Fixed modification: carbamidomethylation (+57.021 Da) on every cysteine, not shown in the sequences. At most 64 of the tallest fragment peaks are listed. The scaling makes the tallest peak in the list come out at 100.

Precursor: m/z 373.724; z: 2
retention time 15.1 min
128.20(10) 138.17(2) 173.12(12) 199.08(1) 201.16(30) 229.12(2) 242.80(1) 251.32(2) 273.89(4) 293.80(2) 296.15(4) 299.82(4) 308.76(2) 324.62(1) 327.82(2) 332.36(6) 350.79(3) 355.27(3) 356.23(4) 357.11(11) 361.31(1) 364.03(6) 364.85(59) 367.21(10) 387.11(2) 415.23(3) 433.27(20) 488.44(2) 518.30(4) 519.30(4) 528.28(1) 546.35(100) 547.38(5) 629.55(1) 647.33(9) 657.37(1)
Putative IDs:
  VTITANK - good
Mods: none; Monoisotopic mass: 745.4334 Da; Cleavages seen: 4 of 6; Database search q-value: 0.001; Observed mass: 745.433 Da; Order taken from the database: A5-K7
Ion assignments:
  332.36 y3
  433.27 y4
  546.35 y5
  273.89 y5^2
  647.33 y6
  201.16 b2
  296.15 b3-18
  173.12 a2
  364.85 p-18^2
  547.38 y5 M+1

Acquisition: The sample derives from Verticillium longisporum. The study compares the secreted proteins (exoproteome) of the vascular plant pathogen Verticillium longisporum grown in different media, including non-plant media, pectin-rich simulated xylem medium and xylem sap extracted from Brassica napus. Pre-grown mycelium was shifted into each medium for four days, and supernatant proteins were analysed by gel-based label-free LC-MS/MS. Sample details: strain: Vl43; material: culture supernatant (exoproteome); medium: simulated xylem medium; time: 4 days in test medium after 4 days pre-culture. Peptides were generated by digestion with trypsin. Acquired on LTQ Orbitrap Velos with CID. Expect fragment mass errors of up to 0.5 m/z.